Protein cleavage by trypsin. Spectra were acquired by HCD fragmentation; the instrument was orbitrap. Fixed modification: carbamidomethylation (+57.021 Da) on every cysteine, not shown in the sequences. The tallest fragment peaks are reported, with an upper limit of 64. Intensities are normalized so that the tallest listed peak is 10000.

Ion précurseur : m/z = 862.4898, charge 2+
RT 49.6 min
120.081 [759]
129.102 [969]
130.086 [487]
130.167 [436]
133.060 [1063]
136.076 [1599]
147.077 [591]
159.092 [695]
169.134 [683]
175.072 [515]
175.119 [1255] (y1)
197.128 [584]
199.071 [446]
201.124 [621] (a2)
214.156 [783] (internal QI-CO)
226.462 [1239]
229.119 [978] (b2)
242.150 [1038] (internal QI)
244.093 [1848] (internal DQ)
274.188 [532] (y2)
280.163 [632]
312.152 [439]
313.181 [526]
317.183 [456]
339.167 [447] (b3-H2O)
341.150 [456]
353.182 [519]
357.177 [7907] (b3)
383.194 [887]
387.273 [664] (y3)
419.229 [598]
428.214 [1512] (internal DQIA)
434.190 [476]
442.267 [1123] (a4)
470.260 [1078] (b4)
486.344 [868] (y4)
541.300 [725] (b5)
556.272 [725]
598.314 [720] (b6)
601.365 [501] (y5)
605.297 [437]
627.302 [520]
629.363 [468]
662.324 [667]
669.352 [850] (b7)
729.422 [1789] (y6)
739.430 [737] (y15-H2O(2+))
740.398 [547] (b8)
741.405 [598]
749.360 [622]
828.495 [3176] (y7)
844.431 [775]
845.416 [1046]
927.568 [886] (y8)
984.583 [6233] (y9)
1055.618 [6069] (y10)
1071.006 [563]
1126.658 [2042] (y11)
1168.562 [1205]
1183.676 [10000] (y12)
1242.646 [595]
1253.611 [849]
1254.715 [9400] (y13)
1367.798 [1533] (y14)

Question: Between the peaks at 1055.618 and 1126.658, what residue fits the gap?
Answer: The residue mass of alanine (A) is 71.037, which matches the gap of 71.040.

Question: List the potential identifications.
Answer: {"LDQIAGAAGVVQDVLVR": "almost certain"}

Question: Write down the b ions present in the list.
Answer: b2, b3, b4, b5, b6, b7 and b8.